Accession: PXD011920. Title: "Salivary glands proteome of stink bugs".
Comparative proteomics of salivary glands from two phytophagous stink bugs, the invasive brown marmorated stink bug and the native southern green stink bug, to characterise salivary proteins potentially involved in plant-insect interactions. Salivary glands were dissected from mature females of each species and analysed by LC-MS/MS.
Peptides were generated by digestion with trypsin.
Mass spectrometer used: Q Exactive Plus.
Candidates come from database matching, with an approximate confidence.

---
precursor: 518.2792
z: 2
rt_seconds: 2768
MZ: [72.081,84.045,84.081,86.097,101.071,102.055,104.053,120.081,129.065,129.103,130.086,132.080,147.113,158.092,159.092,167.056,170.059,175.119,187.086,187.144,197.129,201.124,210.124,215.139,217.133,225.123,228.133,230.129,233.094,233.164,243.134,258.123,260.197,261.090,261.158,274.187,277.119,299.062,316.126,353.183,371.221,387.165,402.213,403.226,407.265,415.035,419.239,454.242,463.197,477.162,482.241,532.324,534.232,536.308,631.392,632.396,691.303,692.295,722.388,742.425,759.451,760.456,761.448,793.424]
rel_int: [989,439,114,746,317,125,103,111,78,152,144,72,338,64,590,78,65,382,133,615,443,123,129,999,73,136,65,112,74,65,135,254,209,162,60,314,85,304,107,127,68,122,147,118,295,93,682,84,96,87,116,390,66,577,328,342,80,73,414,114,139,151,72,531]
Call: ELAWEFLK
Confidence: 0.99
Formula: C51H74N10O13 | Calculated monoisotopic mass: 1034.5437 Da | Precursor mass error: +0.2 ppm | Intensity explained: 44% | Backbone bonds with an ion: 6 of 7 | Neutral mass: 1034.544 Da | Stretches of unproven order: E1-L2
Fragment matches:
215.139 → a2
86.097 → imm. L/I
159.092 → imm. W
536.308 → y4
793.424 → y6
84.045 → imm. E-H2O
722.388 → y5
147.113 → y1
407.265 → y3
260.197 → y2
129.103 → y1-H2O
130.086 → y1-NH3
225.123 → b2-H2O
243.134 → b2
353.183 → y5-NH3++
102.055 → a1
387.165 → int(AWE)
482.241 → b4-H2O
84.081 → imm. K-NH3
120.081 → imm. F
463.197 → int(WEF)
534.232 → int(AWEF)